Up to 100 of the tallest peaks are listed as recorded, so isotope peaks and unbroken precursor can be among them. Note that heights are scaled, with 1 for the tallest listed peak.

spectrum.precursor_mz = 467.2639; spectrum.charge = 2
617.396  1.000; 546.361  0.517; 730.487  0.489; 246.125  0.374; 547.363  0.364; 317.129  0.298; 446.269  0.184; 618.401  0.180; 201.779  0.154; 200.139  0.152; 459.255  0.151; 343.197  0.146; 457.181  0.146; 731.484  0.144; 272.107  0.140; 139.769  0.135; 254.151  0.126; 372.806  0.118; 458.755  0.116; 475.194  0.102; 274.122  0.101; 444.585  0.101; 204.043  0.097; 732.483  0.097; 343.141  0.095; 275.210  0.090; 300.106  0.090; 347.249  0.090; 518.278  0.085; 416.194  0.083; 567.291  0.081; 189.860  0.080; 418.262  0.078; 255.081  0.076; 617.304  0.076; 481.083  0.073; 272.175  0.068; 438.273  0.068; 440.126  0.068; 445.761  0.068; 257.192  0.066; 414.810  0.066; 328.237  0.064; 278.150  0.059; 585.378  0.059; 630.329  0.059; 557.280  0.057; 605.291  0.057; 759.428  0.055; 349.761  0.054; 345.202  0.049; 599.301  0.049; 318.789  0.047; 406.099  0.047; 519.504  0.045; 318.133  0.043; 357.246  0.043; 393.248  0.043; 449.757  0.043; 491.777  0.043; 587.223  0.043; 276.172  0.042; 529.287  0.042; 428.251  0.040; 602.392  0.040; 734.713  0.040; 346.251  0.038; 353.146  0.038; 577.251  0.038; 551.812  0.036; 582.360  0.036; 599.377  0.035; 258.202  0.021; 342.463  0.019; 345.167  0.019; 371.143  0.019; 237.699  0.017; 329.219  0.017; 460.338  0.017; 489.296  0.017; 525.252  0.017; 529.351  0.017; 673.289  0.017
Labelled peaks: 204.043 -> b1; 275.210 -> y2; 317.129 -> b2; 318.133 -> b2 iso1; 328.237 -> y3-H2O; 329.219 -> y3-NH3; 343.197 -> internal-ASIA; 346.251 -> y3; 457.181 -> b4-H2O; 458.755 -> prec-NH3 2+; 475.194 -> b4; 546.361 -> y5; 547.363 -> y5 iso1; 599.377 -> y6-H2O; 617.396 -> y6; 618.401 -> y6 iso1; 730.487 -> y7; 731.484 -> y7 iso1; 732.483 -> y7 iso2
Ranked matches:
#1 [Carbamyl]-C[Carbamidomethyl]LASIAKK: 90%
Mods: carbamylation on the N-terminus and carbamidomethylation on C1 | Formula: C39H72N12O12S | Monoisotopic mass: 932.5113 Da | Cleavages seen: 6 of 7 | Order not shown by the fragments: none

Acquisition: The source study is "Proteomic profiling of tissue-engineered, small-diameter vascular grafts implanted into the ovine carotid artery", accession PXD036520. Biological source: Ovis aries. Digestion enzyme: trypsin. Data acquired on timsTOF Pro.